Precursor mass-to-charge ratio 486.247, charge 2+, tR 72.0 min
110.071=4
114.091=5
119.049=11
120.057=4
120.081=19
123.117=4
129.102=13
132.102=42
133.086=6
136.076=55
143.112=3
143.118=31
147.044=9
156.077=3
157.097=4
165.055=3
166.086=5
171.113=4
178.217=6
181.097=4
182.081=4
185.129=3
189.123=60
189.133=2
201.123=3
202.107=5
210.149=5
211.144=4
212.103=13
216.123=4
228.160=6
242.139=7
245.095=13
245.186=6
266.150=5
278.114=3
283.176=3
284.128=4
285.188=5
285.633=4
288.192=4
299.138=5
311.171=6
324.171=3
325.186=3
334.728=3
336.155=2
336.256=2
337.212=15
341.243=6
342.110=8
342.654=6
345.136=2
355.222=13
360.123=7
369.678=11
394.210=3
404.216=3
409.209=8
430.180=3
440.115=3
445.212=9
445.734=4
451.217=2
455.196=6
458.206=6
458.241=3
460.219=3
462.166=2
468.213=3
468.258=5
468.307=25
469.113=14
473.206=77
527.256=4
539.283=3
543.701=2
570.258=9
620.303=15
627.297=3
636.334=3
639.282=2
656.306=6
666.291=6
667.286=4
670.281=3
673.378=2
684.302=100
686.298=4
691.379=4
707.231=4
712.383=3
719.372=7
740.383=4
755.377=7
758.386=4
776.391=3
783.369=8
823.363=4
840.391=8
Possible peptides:
  M[Oxidation]PDLPNVGL (prob. 0.99)
Calculated mass: 970.4794 Da; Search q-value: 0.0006; Organism: Homo sapiens
Marked peaks: 132.102 y1 | 189.123 y2 | 288.192 y3 | 245.095 b2 | 360.123 b3 | 473.206 b4 | 570.258 b5 | 684.302 b6 | 783.369 b7 | 840.391 b8 | 114.091 y1-H2O | 171.113 y2-H2O | 181.097 b2-CH4SO | 342.110 b3-H2O | 409.209 b4-CH4SO | 455.196 b4-H2O | 620.303 b6-CH4SO | 666.291 b6-H2O | 719.372 b7-CH4SO | 776.391 b8-CH4SO | 823.363 b8-NH3 | 445.212 a4 | 656.306 a6 | 755.377 a7 | 129.102 internal-VG-CO | 157.097 internal-VG | 211.144 internal-LP | 212.103 internal-PN | 311.171 internal-PNV | 325.186 internal-LPN | 636.334 internal-PDLPNV

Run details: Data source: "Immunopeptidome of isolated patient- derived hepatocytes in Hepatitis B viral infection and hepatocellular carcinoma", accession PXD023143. This sample is of Homo sapiens origin. The sample: extract: HLA-I bound peptides (immunoprecipitation). Digestion protocol: none (no protease). Setup: Orbitrap Fusion Lumos, HCD.